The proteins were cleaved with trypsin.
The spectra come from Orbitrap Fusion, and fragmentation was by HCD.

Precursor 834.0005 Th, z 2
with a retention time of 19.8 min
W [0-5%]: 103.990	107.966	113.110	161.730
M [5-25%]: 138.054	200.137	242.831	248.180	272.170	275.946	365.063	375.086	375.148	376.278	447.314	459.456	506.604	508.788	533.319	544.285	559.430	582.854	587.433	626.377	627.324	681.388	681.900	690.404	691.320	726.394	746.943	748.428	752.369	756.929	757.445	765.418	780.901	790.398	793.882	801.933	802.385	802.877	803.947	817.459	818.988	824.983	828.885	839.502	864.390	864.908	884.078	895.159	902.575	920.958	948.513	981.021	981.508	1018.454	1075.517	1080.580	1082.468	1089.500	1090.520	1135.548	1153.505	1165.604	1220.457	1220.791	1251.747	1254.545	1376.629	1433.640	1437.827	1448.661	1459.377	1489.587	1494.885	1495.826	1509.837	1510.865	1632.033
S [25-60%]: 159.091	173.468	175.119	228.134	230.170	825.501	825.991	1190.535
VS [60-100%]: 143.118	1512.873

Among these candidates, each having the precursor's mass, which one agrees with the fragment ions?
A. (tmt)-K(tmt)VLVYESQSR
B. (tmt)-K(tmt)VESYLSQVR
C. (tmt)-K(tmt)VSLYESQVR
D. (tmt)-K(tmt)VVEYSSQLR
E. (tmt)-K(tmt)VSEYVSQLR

Chosen: E ((tmt)-K(tmt)VSEYVSQLR). Ion matches (b and y): 5 for A, 8 for B, 5 for C, 9 for D and 12 for E.

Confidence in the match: 0.99
Fragment matches:
parent-NH3 2+: 825.501
intact tag: 230.170
y1: 175.119
parent-H2O 2+: 824.983
b8 2+: 690.404
b9 2+: 746.943
b7 2+: 626.377
y9: 1080.580
b1: 587.433
b6 2+: 582.854
b4: 902.575
y6: 765.418
b8-NH3 2+: 681.900
y8: 981.508
a1: 559.430
b8-H2O 2+: 681.388
b5 2+: 533.319
b7: 1251.747